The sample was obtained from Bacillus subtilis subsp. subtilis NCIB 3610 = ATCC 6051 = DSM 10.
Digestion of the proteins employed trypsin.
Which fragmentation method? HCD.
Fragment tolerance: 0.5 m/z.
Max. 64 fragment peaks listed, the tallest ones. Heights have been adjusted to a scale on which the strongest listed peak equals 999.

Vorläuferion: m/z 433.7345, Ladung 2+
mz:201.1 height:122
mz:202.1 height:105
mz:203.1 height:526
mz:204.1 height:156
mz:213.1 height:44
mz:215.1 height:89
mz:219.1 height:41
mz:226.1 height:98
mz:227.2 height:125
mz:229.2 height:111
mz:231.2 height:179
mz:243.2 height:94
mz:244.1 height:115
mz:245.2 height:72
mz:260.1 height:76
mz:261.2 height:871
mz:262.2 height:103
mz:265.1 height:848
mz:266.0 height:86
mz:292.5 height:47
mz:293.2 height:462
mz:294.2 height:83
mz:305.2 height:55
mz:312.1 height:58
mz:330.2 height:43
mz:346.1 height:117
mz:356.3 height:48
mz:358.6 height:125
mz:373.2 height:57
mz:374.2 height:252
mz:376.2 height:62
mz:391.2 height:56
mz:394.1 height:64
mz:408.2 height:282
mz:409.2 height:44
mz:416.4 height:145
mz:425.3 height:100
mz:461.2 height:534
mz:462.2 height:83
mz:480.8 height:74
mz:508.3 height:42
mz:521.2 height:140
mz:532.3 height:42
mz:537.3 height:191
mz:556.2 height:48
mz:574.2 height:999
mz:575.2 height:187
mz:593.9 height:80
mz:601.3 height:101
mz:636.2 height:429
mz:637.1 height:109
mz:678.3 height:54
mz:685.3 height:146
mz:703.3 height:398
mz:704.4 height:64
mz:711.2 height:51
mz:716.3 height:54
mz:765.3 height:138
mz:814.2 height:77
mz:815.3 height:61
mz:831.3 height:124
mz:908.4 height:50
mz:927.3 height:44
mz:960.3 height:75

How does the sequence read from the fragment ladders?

The precursor ion (m/z 433.7345, charge 2+) has a neutral mass of 865.454 Da.

y ladder from the C-terminus, baseline water + proton = 19.018:
y? 261.2: +242.2 = a gap that could be E + L/I, or K/Q + N
y? 374.2: +113.0 = L/I
y? 461.2: +87.0 = S
y? 574.2: +113.0 = L/I
y? 703.3: +129.1 = E
From the final y ion to the whole peptide (MH+): 163.2 = Y

These steps get as far as YELSL{242.2}, leaving the gaps open. L = Leu or Ile.

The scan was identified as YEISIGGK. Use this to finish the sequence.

Gap 242.2 -> GGK (242.138)
Its calculated mass is 865.455 Da, and the precursor gives 865.454.

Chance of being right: 0.99
Matched peaks: 261.2: y3 | 374.2: y4 | 461.2: y5 | 231.2: y5++ | 574.2: y6 | 703.3: y7 | 293.2: b2 | 243.2: y3-H2O | 244.1: y3-NH3 | 356.3: y4-H2O | 556.2: y6-H2O | 265.1: a2 | 462.2: y5 isotope | 575.2: y6 isotope | 704.4: y7 isotope